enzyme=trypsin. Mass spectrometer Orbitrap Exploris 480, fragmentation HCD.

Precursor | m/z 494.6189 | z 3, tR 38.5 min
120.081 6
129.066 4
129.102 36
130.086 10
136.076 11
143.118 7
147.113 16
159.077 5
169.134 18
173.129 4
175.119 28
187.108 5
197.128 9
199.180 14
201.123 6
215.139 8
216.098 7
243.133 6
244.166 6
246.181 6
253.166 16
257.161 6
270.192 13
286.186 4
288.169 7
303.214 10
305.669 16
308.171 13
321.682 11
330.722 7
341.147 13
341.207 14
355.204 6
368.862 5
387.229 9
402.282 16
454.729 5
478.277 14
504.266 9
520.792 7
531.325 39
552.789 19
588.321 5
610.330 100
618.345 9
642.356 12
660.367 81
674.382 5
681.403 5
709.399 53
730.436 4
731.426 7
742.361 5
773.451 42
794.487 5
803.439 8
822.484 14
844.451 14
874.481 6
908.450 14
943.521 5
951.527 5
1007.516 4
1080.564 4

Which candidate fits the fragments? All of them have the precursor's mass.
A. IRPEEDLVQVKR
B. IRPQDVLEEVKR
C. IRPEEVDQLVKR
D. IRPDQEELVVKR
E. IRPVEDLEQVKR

B fits best. Matched b and y ions: 5 for A, 15 for B, 5 for C, 7 for D and 5 for E.

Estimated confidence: 99%
Assignments:
mz,ion
175.12,y1
303.21,y2
402.28,y3
531.33,y4
660.37,y5
773.45,y6
387.23,y6++
270.19,b2
610.33,b5
305.67,b5++
709.40,b6
355.20,b6++
822.48,b7
951.53,b8
1080.56,b9
286.19,y2-NH3
257.16,y4-H2O++
642.36,y5-H2O
321.68,y5-H2O++
253.17,b2-NH3
478.28,b4-NH3
681.40,a6
794.49,a7
215.14,int(LE-CO)
243.13,int(LE)
341.15,int(PQD)